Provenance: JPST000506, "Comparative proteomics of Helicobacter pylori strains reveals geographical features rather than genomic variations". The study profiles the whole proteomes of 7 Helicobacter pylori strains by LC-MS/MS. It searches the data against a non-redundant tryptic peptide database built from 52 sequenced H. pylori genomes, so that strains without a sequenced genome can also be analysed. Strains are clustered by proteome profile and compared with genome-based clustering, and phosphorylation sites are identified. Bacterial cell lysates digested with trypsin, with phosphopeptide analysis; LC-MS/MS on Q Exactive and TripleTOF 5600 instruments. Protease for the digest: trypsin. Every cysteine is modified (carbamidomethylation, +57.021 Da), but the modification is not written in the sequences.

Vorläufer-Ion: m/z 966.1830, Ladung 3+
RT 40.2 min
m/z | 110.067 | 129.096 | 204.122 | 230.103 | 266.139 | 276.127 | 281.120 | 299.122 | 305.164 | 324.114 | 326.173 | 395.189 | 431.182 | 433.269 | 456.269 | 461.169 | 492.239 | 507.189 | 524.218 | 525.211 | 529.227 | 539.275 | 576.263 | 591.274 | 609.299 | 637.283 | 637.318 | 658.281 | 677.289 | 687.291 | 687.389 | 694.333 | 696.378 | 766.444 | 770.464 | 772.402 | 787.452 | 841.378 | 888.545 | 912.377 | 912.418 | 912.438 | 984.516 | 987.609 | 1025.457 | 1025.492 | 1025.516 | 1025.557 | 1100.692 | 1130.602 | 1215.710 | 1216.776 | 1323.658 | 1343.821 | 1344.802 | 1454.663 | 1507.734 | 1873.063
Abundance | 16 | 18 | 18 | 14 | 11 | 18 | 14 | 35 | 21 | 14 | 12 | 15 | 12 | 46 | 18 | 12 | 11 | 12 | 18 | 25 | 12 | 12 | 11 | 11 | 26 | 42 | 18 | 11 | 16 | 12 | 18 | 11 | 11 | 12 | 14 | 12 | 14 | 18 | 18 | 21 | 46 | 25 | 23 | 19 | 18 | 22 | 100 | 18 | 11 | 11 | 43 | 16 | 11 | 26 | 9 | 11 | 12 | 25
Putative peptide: TGGNHGIGFAIPSNMVKDIVTQLIKTGK
Chance of being right: 99%
Formula: C128H214N36O38S | Error: -12.7 ppm | Matched intensity: 46% | Measured neutral mass: 2895.527 Da
Peaks accounted for:
internal GFA	276.127
y4	433.269
b6-NH3	507.189
b6	524.218
a7	609.299
b7	637.318
b8-NH3	677.289
b8	694.333
y7-NH3	770.464
y14++	787.452
b9	841.378
y8	888.545
b10	912.438
y18-NH3++	984.516
y9	987.609
b11	1025.516
y10	1100.692
y21++	1130.602
y11	1215.710
b14	1323.658
y12	1343.821
y12 M+1	1344.802
b15	1454.663